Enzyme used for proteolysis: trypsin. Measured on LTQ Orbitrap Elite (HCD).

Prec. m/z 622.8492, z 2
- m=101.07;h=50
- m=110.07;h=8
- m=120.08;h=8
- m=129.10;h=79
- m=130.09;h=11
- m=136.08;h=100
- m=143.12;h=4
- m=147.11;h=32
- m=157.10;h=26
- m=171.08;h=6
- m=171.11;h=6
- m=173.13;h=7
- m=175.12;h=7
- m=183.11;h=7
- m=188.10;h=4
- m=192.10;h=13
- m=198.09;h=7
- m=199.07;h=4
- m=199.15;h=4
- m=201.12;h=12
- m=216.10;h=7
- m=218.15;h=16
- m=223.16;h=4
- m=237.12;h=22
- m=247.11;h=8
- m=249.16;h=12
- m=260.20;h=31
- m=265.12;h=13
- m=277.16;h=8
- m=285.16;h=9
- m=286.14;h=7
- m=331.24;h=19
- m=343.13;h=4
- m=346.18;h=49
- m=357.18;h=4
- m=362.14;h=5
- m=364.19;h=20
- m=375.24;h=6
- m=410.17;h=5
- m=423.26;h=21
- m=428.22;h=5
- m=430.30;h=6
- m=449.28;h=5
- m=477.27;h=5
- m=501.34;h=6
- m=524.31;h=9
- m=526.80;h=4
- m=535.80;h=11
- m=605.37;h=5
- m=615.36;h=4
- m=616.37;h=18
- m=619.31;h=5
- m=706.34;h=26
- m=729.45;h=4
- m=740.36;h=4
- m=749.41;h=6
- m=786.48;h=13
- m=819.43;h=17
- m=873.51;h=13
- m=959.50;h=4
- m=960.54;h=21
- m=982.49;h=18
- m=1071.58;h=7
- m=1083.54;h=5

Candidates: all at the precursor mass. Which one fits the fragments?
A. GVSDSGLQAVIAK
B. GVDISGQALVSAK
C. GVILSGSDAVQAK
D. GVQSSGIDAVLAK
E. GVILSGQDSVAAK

Option D, GVQSSGIDAVLAK. Counting the matched b and y ions gives 6 for A, 3 for B, 3 for C, 12 for D and 3 for E.

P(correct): 99%
Matched peaks: 129.10 a2 | 101.07 imm. Q | 147.11 y1 | 157.10 b2 | 960.54 y10 | 331.24 y3 | 616.37 y6 | 218.15 y2 | 786.48 y8 | 873.51 y9 | 201.12 y2-NH3 | 130.09 y1-NH3 | 535.80 y11-H2O++ | 285.16 b3 | 286.14 int(GID) | 1071.58 y11-NH3 | 501.34 y5 | 430.30 y4 | 357.18 int(GIDA) | 729.45 y7
Likely also present: YTYLSEDLSR (2+), giving 175.12 y1 | 265.12 b2 | 375.24 y3 | 619.31 y5 | 706.34 y6 | 819.43 y7 | 982.49 y8 | 1083.54 y9